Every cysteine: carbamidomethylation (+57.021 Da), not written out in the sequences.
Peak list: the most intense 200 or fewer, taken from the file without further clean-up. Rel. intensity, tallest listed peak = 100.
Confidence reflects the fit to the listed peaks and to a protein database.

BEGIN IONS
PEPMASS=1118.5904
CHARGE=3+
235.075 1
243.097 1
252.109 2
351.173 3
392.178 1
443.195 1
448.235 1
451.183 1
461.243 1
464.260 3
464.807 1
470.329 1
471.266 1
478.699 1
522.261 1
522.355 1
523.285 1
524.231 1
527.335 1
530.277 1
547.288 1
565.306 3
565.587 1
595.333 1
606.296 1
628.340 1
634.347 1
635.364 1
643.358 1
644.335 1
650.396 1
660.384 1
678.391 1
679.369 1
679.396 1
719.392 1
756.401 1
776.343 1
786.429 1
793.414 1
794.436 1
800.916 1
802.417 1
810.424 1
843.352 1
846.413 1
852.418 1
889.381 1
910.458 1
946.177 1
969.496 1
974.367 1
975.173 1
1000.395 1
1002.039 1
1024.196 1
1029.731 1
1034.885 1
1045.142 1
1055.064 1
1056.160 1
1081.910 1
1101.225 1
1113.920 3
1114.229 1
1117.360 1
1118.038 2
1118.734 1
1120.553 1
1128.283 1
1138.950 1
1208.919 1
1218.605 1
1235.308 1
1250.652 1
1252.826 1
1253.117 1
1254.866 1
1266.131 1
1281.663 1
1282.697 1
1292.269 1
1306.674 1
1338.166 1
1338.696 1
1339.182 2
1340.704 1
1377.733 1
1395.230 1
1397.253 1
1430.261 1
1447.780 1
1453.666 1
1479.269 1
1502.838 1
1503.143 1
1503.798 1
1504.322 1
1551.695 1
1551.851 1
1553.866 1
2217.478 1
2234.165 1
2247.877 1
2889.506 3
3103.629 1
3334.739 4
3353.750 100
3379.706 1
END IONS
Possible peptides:
1. NHVITIDPNETVLTAYPYRPHSSLLDFLK: 60%
Fragment ions:
y5+	635.36
y23++	1338.70
y24++	1395.23
y27+++	1034.89
b2+	252.11
b3+	351.17
b4+	464.26
b5+	565.31
b6+	678.39
b7+	793.41
y17-H2O++	1002.04
b5-H2O+	547.29
b6-H2O+	660.38
b15-H2O++	800.92
a6+	650.40
precursor+	3353.75

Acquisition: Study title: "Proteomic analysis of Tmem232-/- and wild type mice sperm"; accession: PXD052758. The sample was sourced from Mus musculus. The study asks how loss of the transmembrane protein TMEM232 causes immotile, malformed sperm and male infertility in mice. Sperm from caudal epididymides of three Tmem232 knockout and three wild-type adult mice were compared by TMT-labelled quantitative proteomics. Sample conditions: material: sperm from caudal epididymis; time: 8 weeks old; multiplexed genotypes: Tmem232 knockout and wild type. Proteins were cut into peptides with trypsin. Spectrometer: timsTOF Pro. These are deconvoluted peaks, so an ion of higher charge, the precursor included, can appear at its 1+ m/z.